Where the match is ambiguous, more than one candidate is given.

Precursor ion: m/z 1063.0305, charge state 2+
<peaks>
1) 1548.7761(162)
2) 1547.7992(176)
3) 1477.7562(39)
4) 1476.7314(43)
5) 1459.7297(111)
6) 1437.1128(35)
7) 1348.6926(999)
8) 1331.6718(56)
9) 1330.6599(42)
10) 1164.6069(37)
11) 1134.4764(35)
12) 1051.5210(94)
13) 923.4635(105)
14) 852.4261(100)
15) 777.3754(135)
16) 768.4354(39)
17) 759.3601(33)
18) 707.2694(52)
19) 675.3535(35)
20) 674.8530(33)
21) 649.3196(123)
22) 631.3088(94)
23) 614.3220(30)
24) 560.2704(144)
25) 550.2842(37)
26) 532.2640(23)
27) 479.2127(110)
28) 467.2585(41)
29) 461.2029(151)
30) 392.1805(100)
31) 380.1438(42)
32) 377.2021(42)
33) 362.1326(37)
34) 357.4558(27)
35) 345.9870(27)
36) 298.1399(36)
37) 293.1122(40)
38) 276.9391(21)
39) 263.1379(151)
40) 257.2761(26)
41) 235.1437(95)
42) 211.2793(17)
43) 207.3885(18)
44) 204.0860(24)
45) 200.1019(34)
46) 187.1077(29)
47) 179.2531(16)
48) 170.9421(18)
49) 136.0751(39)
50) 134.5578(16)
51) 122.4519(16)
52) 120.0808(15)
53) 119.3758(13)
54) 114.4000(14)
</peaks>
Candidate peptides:
1) VYESVAQPSIQASSTTVTEK [almost certain]
Modified residues: none | Molecular formula: C91H149N23O35 | Monoisotopic mass: 2124.0586 Da | Precursor mass error: -5.7 ppm | Bonds covered: 11 of 19 | Taxon: Homo sapiens
Peak labels:
Y immonium: 136.08
int SV: 187.11
int AQ: 200.10
a2: 235.14
b2: 263.14
int YE: 293.11
int YES-H2O: 362.13
y3: 377.20
int YES: 380.14
b3: 392.18
b4-H2O: 461.20
b4: 479.21
b5-H2O: 560.27
b6-H2O: 631.31
b6: 649.32
y13^2+: 674.85
y13^2+ 13C: 675.35
b7-H2O: 759.36
b7: 777.38
y8: 852.43
y9: 923.46
y10: 1051.52
y11: 1164.61
y13-NH3: 1331.67
y13: 1348.69
y14-NH3: 1459.73
y14: 1476.73
y15: 1547.80

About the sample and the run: The specimen is from Homo sapiens. Digestion protease: trypsin. Spectra were acquired by HCD fragmentation.